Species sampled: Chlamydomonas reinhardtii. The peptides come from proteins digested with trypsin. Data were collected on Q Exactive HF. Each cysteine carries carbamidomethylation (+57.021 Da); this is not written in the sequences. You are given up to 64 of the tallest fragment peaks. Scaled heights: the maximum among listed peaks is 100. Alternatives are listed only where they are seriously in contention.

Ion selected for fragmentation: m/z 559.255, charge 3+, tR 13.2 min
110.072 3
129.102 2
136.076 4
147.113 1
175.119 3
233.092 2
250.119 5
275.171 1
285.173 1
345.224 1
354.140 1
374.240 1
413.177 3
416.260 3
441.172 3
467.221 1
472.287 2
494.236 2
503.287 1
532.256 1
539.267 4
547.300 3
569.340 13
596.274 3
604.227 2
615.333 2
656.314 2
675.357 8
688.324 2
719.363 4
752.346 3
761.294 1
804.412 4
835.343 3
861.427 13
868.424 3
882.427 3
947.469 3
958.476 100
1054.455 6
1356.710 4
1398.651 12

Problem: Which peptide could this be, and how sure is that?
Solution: NYSSEHPGEGAMAAVR - near certain, 99%

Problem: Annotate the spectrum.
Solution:
y10	958.476
y9	861.427
y14	1398.651
y7	675.357
a2	250.119
Y immonium	136.076
y11-H2O²⁺	539.267
y8	804.412
y4	416.260
y5	547.300
SSEH internal	441.172
y1	175.119
H immonium	110.072
y13²⁺	656.314
SEH internal	354.140
y3	345.224

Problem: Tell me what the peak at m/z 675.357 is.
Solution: You are looking at y7 at m/z 675.357, which corresponds to the last 7 residues (GAMAAVR), charge 1+.

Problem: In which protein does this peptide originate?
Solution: Uncharacterized protein (CHLRE_02g095146v5, A8JEG6), residues 150 to 165.

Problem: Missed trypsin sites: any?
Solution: None were missed.

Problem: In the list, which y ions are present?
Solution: y1, y3, y4, y5, y7, y8, y9, y10, y13 and y14.